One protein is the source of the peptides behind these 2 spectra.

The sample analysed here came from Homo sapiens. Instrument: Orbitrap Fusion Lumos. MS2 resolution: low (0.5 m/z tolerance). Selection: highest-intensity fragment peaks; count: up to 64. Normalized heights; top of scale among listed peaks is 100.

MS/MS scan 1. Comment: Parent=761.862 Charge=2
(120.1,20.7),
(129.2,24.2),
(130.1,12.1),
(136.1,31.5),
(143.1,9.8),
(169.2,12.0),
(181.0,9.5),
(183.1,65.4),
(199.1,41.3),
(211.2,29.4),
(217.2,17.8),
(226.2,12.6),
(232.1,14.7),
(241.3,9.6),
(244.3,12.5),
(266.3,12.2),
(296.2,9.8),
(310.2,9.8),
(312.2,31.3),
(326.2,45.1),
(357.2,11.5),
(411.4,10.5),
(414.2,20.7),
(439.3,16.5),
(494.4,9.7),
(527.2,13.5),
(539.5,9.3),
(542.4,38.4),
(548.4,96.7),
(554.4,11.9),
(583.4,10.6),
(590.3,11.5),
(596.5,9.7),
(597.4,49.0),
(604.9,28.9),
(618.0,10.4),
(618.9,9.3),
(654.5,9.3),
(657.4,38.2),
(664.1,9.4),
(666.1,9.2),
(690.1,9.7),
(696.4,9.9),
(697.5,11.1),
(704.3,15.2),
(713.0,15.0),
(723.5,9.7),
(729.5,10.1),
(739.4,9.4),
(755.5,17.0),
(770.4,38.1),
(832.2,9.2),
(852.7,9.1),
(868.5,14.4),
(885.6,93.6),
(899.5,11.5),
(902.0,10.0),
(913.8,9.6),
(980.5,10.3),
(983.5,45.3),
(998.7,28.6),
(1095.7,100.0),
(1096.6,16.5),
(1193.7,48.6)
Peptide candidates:
* ESLPIDIDQLS[Phospho]GR, secure
Peak identities:
y2: 232.1
y6: 755.5
y7: 868.5
y8: 983.5
y9: 1096.6
y10 2+: 597.4
y12 2+: 697.5
b2: 217.2
y4-H3PO4: 414.2
y4-H2O: 494.4
y5-H3PO4: 542.4
y6-H3PO4: 657.4
y7-H3PO4: 770.4
y8-H3PO4: 885.6
y9-H3PO4: 998.7
y10-H3PO4: 1095.7
y10-H3PO4 2+: 548.4
y11-H3PO4 2+: 604.9
b2-H2O: 199.1
b3-H2O: 312.2
y10 or b11-H3PO4: 1193.7
p-H3PO4 2+: 713.0

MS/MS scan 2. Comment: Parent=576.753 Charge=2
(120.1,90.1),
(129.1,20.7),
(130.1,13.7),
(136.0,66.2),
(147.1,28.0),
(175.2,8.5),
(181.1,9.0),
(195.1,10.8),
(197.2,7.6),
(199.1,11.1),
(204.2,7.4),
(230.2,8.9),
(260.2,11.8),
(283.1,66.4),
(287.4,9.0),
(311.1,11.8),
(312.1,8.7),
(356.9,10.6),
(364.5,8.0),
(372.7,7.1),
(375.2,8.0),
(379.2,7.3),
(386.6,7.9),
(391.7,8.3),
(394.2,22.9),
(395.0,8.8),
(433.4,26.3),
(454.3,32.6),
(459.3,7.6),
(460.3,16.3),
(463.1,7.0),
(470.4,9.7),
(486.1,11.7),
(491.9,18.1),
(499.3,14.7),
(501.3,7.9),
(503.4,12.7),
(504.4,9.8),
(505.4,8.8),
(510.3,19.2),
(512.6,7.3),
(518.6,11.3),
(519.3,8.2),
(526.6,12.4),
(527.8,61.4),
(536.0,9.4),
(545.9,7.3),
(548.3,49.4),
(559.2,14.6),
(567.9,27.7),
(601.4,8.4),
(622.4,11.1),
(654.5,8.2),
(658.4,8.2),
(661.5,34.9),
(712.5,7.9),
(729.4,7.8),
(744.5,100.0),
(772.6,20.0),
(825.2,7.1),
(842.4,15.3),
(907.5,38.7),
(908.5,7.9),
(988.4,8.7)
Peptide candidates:
* FYT[Phospho]IDTGQK, secure
Peak identities:
y1: 147.1
y4: 433.4
y5: 548.3
y6: 661.5
y7: 842.4
y8 2+: 503.4
b2: 311.1
y1-H2O: 129.1
y7-H3PO4: 744.5
y7-H3PO4 2+: 372.7
y8-H3PO4: 907.5
y8-H3PO4 2+: 454.3
b3-H3PO4: 394.2
a2: 283.1
b8-H2O or y8-NH3: 988.4
p-H3PO4 2+: 527.8
p-H2O 2+: 567.9
imm(Y): 136.0

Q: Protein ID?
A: Oxidation resistance protein 1 (OXR1, Q8N573).

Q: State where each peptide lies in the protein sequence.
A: FYTIDTGQK (71-79), ESLPIDIDQLSGR (284-296).

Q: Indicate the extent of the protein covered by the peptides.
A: 3% (22 of 874 residues).